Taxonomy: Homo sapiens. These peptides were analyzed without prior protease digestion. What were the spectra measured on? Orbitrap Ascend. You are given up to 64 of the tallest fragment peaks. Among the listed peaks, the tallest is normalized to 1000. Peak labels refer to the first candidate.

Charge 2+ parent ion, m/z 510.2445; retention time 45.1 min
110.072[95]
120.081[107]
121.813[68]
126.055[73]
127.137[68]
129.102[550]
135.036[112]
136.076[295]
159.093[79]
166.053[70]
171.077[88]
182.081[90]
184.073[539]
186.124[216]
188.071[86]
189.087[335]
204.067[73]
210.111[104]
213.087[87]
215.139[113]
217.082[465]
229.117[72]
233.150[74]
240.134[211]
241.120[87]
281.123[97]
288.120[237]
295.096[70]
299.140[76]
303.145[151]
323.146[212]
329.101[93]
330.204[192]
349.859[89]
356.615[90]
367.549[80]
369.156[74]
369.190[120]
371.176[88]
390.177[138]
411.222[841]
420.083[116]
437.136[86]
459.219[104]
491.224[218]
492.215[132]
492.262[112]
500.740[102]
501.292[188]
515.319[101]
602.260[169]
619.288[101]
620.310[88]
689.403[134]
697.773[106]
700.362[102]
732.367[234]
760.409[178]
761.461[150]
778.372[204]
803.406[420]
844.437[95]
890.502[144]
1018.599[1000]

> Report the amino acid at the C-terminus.
It is phenylalanine (F).

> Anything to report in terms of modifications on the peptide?
No, there is none to report.

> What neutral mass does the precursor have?
By the relation M = (m/z − 1.00728) × 2, M is 1018.474 Da.

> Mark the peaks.
303.145 -> y2+, 390.177 -> y3+, 491.224 -> y4+, 619.288 -> y5+, 732.367 -> y6+, 803.406 -> y7+, 217.082 -> b2+, 288.120 -> b3+, 602.260 -> y5-NH3+, 189.087 -> a2+, 110.072 -> immonium H, 120.081 -> immonium F

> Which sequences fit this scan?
{"SEAIQTSHF": "99%"}
Likely interfering peptide: KEFVGKPTI (2+), giving 233.150 -> y2+, 330.204 -> y3+, 515.319 -> y5+, 689.403 -> b6+, 761.461 -> y7+, 890.502 -> y8+